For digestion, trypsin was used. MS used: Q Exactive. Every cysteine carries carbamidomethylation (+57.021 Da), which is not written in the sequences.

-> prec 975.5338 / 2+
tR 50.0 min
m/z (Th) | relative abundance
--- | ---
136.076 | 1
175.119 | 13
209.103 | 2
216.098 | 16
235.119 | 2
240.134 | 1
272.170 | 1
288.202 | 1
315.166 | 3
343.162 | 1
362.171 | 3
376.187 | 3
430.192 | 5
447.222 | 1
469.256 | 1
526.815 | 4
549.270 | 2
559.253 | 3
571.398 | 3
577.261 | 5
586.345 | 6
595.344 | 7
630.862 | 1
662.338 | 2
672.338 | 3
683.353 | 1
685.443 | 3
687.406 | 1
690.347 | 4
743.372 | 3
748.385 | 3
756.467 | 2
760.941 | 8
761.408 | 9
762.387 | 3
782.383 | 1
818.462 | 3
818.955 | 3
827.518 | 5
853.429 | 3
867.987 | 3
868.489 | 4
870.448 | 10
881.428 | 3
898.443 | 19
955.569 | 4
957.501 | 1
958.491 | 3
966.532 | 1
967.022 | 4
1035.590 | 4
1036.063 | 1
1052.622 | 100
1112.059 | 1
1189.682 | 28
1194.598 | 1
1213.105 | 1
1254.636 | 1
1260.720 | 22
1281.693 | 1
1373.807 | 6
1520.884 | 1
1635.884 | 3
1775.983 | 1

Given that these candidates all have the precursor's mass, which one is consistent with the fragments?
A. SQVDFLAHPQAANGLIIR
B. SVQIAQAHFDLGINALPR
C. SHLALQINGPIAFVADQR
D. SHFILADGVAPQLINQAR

SQVDFLAHPQAANGLIIR (A). b and y ion matches: 27 for A, 6 for B, 1 for C and 2 for D.

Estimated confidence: 0.99
Interpreted peaks: 175.119 = y1 | 209.103 = int(AH) | 216.098 = b2 | 235.119 = int(HP) | 288.202 = y2 | 315.166 = b3 | 343.162 = int(QVD) | 362.171 = int(VDF) | 376.187 = int(DFL) | 430.192 = b4 | 447.222 = int(DFLA) | 469.256 = int(FLAH) | 526.815 = y10²⁺ | 549.270 = a5 | 559.253 = b5-H2O | 571.398 = y5 | 577.261 = b5 | 595.344 = y11²⁺ | 630.862 = y12²⁺ | 672.338 = b6-H2O | 685.443 = y6 | 687.406 = y13²⁺ | 690.347 = b6 | 743.372 = b7-H2O | 756.467 = y7 | 760.941 = y14²⁺ | 818.462 = y15²⁺ | 827.518 = y8 | 867.987 = y16²⁺ | 868.489 = y16²⁺+i | 870.448 = a8 | 898.443 = b8 | 955.569 = y9 | 966.532 = precursor-H2O²⁺ | 967.022 = precursor-NH3²⁺ | 1035.590 = y10-NH3 | 1052.622 = y10 | 1189.682 = y11 | 1194.598 = b11 | 1260.720 = y12 | 1373.807 = y13 | 1520.884 = y14 | 1635.884 = y15